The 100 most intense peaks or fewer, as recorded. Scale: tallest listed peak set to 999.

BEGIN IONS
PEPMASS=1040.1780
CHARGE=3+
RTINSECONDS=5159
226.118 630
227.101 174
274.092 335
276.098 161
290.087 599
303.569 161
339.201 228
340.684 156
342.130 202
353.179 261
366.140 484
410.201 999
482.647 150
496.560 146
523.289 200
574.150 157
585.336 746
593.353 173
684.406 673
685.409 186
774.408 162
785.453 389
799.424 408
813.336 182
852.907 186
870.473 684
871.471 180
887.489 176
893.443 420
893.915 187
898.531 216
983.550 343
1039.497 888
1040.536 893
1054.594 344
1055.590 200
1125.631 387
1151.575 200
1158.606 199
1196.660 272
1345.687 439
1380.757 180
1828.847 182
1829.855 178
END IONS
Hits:
#1 [Acetyl]-AAPAGLPAEAAGAEC[Propionamide]SEEALAAALADVPELAR	0.90
PTMs: acetylation on the N-terminus and propionamide on C15
Chemical formula: C133H216N36O48S
Calculated monoisotopic mass: 3117.5288 Da
Precursor error: -5.3 ppm
Matched intensity: 47%
Backbone bonds with an ion: 11 of 31
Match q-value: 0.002
Ions assigned:
226.118,int PAG
227.101,int PE
339.201,int PAGL
353.179,b4
410.201,b5
523.289,b6
585.336,y5
684.406,y6
685.409,y6 iso1
799.424,y7
870.473,y8
871.471,y8 iso1
983.550,y9
1054.594,y10
1055.590,y10 iso1
1125.631,y11
1196.660,y12

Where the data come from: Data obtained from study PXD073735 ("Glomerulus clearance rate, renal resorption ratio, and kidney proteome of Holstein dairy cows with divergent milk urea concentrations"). Organism(s): Bos taurus. Sample details: strain: German Holstein; material: kidney cortex and medulla; medium: total mixed ration, 15% crude protein. Digest: trypsin. What were the spectra measured on? Q Exactive HF.